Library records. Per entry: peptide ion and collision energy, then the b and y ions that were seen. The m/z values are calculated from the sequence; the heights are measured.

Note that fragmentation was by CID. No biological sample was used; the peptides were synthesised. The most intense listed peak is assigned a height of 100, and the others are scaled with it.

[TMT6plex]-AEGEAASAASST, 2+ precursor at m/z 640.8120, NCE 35
207.098;7 [y2]
294.130;14 [y3]
301.207;5 [b1]
365.167;14 [y4]
430.250;7 [b2]
436.204;12 [y5]
487.271;7 [b3]
523.236;98 [y6]
594.273;23 [y7]
616.314;16 [b4]
665.310;7 [y8]
687.351;12 [b5]
758.388;35 [b6]
845.420;26 [b7]
851.374;2 [y10]
916.457;42 [b8]
987.494;100 [b9]
1074.526;35 [b10]

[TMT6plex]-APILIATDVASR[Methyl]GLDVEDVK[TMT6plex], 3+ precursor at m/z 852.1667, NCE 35
301.207;14 [b1]
376.276;8 [y1]
475.344;48 [y2]
511.344;6 [b3]
590.371;9 [y3]
624.428;15 [b4]
637.369;1 [y9^2]
680.885;1 [y10^2]
716.404;1 [y11^2]
719.414;6 [y4]
726.443;3 [b12^2]
737.512;11 [b5]
754.954;2 [b13^2]
765.938;31 [y12^2]
808.549;6 [b6]
811.496;7 [b14^2]
818.482;52 [y5]
823.452;4 [y13^2]
869.009;42 [b15^2]
873.975;4 [y14^2]
909.597;10 [b7]
918.543;6 [b16^2]
933.509;5 [y6]
966.036;6 [y16^2]
983.065;12 [b17^2]
1022.578;9 [y17^2]
1024.624;26 [b8]
1040.578;100 [b18^2]
1046.593;2 [y7]
1079.120;2 [y18^2]
1090.112;9 [b19^2]
1103.615;12 [y8]
1123.692;3 [b9]
1127.646;98 [y19^2]
1194.729;3 [b10]
1281.762;1 [b11]

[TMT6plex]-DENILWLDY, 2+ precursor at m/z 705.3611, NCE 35
297.108;16 [y2]
345.197;1 [b1]
410.192;42 [y3]
474.240;1 [b2]
588.283;12 [b3]
596.271;42 [y4]
814.451;95 [b5]
822.440;2 [y6]
936.483;1 [y7]
1000.530;100 [b6]
1065.525;1 [y8]
1113.614;28 [b7]
1228.641;14 [b8]

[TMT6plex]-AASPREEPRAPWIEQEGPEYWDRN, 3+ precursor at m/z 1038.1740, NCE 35
372.244;2 [b2]
459.276;4 [b3]
485.761;6 [b7^2]
583.249;1 [y9^2]
590.268;1 [y4]
612.338;7 [b9^2]
647.857;2 [b10^2]
696.383;2 [b11^2]
712.430;3 [b5]
753.331;10 [y5]
768.342;1 [y12^2]
789.423;1 [b12^2]
841.473;14 [b6]
845.965;4 [b13^2]
909.908;3 [y14^2]
910.486;37 [b14^2]
945.426;2 [y15^2]
970.516;92 [b7]
974.516;14 [b15^2]
979.427;14 [y7]
1023.477;4 [y16^2]
1039.037;2 [b16^2]
1067.568;5 [b8]
1072.003;100 [y17^2]
1116.074;1 [b18^2]
1136.525;6 [y18^2]
1165.491;3 [y9]
1180.595;33 [b19^2]
1223.669;1 [b9]
1262.127;3 [b20^2]
1279.096;1 [y20^2]
1293.549;5 [y10]
1294.707;4 [b10]
1327.623;1 [y21^2]
1355.167;2 [b21^2]
1391.759;6 [b11]
1406.657;1 [y23^2]
1412.680;77 [b22^2]
1422.592;4 [y11]
1818.808;3 [y14]
1819.965;2 [b14]
1889.845;2 [y15]

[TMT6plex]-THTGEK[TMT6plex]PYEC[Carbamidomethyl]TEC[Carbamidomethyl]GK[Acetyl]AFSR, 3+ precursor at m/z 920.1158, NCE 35
313.677;6 [b4^2]
325.685;4 [y5^2]
331.218;24 [b1]
354.195;3 [y6^2]
378.198;1 [b5^2]
409.219;11 [y3]
468.277;19 [b2]
480.257;14 [y4]
498.732;6 [y8^2]
549.256;6 [y9^2]
556.827;35 [b6^2]
569.324;15 [b3]
605.353;17 [b7^2]
626.346;15 [b4]
629.271;10 [y10^2]
650.362;19 [y5]
686.885;17 [b8^2]
693.792;6 [y11^2]
707.383;20 [y6]
751.406;96 [b9^2]
755.389;55 [b5]
775.324;11 [y12^2]
823.851;26 [y13^2]
831.422;22 [b10^2]
867.414;82 [y7]
881.945;20 [b11^2]
946.467;58 [b12^2]
996.457;19 [y8]
1002.479;100 [y14^2]
1026.482;12 [b13^2]
1054.993;19 [b14^2]
1067.001;21 [y15^2]
1095.511;76 [y16^2]
1097.504;44 [y9]
1112.646;13 [b6]
1140.046;19 [b15^2]
1146.035;78 [y17^2]
1175.564;25 [b16^2]
1209.699;2 [b7]
1214.565;91 [y18^2]
1249.098;17 [b17^2]
1257.535;59 [y10]
1292.614;56 [b18^2]
1372.763;3 [b8]
1386.578;15 [y11]
1501.805;2 [b9]
1549.641;6 [y12]
1646.694;56 [y13]

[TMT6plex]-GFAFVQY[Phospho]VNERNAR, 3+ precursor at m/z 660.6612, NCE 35
246.156;9 [y2]
258.654;35 [y4^2]
287.192;6 [b1]
323.175;14 [y5^2]
360.199;22 [y3]
380.196;44 [y6^2]
429.731;45 [y7^2]
434.260;18 [b2]
505.297;48 [b3]
516.300;7 [y4]
551.245;16 [y8^2]
615.275;5 [y9^2]
645.343;29 [y5]
652.366;96 [b4]
664.809;2 [y10^2]
738.343;21 [y11^2]
751.434;78 [b5]
759.386;9 [y6]
773.862;16 [y12^2]
810.892;39 [b11^2]
847.396;11 [y13^2]
858.454;8 [y7]
867.914;62 [b12^2]
879.493;46 [b6]
903.432;100 [b13^2]
1101.484;10 [y8]
1122.522;19 [b7]
1221.591;12 [b8]
1229.542;6 [y9]
1328.611;2 [y10]
1335.634;4 [b9]
1464.676;11 [b10]

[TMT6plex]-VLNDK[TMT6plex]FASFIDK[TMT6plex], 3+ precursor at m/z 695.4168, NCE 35
302.697;3 [y3^2]
329.239;21 [b1]
376.276;74 [y1]
442.323;13 [b2]
455.266;1 [y6^2]
491.303;16 [y2]
514.829;2 [b5^2]
588.363;6 [b6^2]
604.387;18 [y3]
623.882;4 [b7^2]
667.398;43 [b8^2]
671.393;2 [b4]
740.932;33 [b9^2]
751.455;19 [y4]
764.942;2 [y9^2]
797.474;22 [b10^2]
821.964;36 [y10^2]
854.987;100 [b11^2]
878.506;56 [y11^2]
1480.856;1 [b9]

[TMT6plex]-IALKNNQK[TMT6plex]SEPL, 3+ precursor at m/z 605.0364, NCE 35
229.155;16 [y2]
343.254;3 [b1]
414.291;1 [b2]
442.282;1 [b6^2]
445.229;2 [y4]
465.777;1 [y6^2]
506.311;3 [b7^2]
522.798;11 [y7^2]
579.819;1 [y8^2]
643.867;1 [y9^2]
655.470;2 [b4]
684.940;11 [b8^2]
728.456;5 [b9^2]
769.513;1 [b5]
792.977;100 [b10^2]
802.487;4 [y5]
930.546;2 [y6]
1044.589;1 [y7]

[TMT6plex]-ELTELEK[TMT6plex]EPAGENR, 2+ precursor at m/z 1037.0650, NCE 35
289.162;2 [y2]
359.213;11 [b1]
418.204;1 [y3]
472.297;11 [b2]
475.226;6 [y4]
546.263;4 [y5]
565.312;6 [y8^2]
573.345;9 [b3]
629.833;3 [y9^2]
643.316;92 [y6]
686.375;12 [y10^2]
702.387;32 [b4]
715.911;6 [b8^2]
750.896;5 [y11^2]
764.437;3 [b9^2]
772.358;12 [y7]
799.956;5 [b10^2]
801.420;3 [y12^2]
815.471;14 [b5]
828.466;5 [b11^2]
857.962;43 [y13^2]
892.988;9 [b12^2]
944.514;39 [b6]
950.009;14 [b13^2]
1129.616;43 [y8]
1258.659;16 [y9]
1301.772;28 [b7]
1371.743;29 [y10]
1430.814;100 [b8]
1500.786;8 [y11]
1527.867;3 [b9]
1598.904;7 [b10]
1601.833;15 [y12]
1655.926;4 [b11]
1714.917;8 [y13]
1784.968;24 [b12]
1899.011;18 [b13]

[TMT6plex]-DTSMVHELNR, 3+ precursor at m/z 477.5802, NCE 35
175.119;7 [y1]
289.162;5 [y2]
334.677;100 [y5^2]
345.197;11 [b1]
384.212;14 [y6^2]
402.246;41 [y3]
446.245;5 [b2]
449.732;9 [y7^2]
450.726;51 [b6^2]
515.247;43 [b7^2]
531.289;84 [y4]
533.277;19 [b3]
543.772;19 [y9^2]
571.789;28 [b8^2]
628.811;14 [b9^2]
664.317;54 [b4]
668.347;51 [y5]
763.386;67 [b5]
767.416;6 [y6]